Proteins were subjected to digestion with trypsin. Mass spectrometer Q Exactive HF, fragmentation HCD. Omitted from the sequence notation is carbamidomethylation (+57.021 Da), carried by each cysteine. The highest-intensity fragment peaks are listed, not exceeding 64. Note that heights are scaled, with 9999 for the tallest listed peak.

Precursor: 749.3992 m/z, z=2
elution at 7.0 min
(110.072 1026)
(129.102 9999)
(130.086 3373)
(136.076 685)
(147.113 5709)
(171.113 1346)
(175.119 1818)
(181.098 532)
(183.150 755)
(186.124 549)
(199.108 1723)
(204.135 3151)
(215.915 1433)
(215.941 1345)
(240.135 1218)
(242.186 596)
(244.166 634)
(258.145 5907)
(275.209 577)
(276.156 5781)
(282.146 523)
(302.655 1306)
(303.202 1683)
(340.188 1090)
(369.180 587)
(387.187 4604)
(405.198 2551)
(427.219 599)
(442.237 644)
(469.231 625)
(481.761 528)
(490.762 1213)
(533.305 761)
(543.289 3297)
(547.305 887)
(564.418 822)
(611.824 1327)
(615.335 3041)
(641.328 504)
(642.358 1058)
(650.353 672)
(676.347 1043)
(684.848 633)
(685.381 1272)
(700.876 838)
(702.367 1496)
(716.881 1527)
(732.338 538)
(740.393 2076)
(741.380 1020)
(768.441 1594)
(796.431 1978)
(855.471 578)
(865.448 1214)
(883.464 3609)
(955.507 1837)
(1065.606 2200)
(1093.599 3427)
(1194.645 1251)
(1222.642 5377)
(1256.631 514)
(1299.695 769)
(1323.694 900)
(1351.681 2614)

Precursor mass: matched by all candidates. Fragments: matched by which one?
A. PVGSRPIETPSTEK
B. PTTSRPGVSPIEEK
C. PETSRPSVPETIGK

The peptide is PTTSRPGVSPIEEK (B). b and y ions matched in the spectrum: 7 for A, 22 for B and 6 for C.

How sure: 99%
Identified fragments: 147.11 -> y(1), 276.16 -> y(2), 405.20 -> y(3), 615.34 -> y(5), 702.37 -> y(6), 955.51 -> y(9), 1299.70 -> y(12), 650.35 -> y(12) 2+, 700.88 -> y(13) 2+, 199.11 -> b(2), 387.19 -> b(4), 543.29 -> b(5), 796.43 -> b(8), 883.46 -> b(9), 442.24 -> b(9) 2+, 490.76 -> b(10) 2+, 1093.60 -> b(11), 547.31 -> b(11) 2+, 1222.64 -> b(12), 611.82 -> b(12) 2+, 1351.68 -> b(13), 676.35 -> b(13) 2+, 129.10 -> y(1)-H2O, 130.09 -> y(1)-NH3, 258.15 -> y(2)-H2O, 181.10 -> b(2)-H2O, 282.15 -> b(3)-H2O, 369.18 -> b(4)-H2O, 865.45 -> b(9)-H2O, 481.76 -> b(10)-H2O 2+, 171.11 -> a(2), 768.44 -> a(8), 855.47 -> a(9), 1065.61 -> a(11), 1194.65 -> a(12), 1323.69 -> a(13), 740.39 -> precursor-H2O 2+, 340.19 -> int. PIE, 427.22 -> int. SPIE, 469.23 -> int. PIEE